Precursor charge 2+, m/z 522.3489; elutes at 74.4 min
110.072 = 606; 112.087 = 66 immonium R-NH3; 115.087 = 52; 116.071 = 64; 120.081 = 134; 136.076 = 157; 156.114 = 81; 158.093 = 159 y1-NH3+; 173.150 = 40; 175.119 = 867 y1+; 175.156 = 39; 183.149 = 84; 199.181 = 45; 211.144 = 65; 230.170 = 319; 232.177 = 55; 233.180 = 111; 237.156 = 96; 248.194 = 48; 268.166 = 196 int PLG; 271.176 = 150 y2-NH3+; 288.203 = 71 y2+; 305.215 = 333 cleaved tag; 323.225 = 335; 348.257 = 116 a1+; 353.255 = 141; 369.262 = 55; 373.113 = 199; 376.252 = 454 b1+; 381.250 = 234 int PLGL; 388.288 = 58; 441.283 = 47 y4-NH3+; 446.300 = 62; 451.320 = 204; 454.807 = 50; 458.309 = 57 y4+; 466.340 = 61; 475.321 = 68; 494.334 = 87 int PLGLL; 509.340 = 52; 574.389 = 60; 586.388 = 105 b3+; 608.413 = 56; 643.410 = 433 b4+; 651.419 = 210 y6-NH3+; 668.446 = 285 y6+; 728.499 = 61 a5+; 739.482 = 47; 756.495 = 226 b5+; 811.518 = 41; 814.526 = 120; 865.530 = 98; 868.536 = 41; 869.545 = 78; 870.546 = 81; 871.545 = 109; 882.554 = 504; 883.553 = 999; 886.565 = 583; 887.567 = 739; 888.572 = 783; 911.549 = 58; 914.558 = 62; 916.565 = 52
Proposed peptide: [TMTpro]-APLGLLR [95%]
Modified residues: a TMTpro tag on the N-terminus
Formula: C42[13C]7H87N11[15N]2O11
Monoisotopic mass: 1042.6824 Da
Precursor mass error: +0.9 ppm
Bond coverage: 5 of 6
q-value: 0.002
Protein match: Cytochrome P450 2U1 (CYP2U1, Q7Z449)

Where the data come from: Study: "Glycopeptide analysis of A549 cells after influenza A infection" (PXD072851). Sample conditions: organism: Homo sapiens; influenza A virus; strain: A549; material: cells; fraction: F14. Enzymatic digestion was performed using trypsin. Fragmentation = HCD.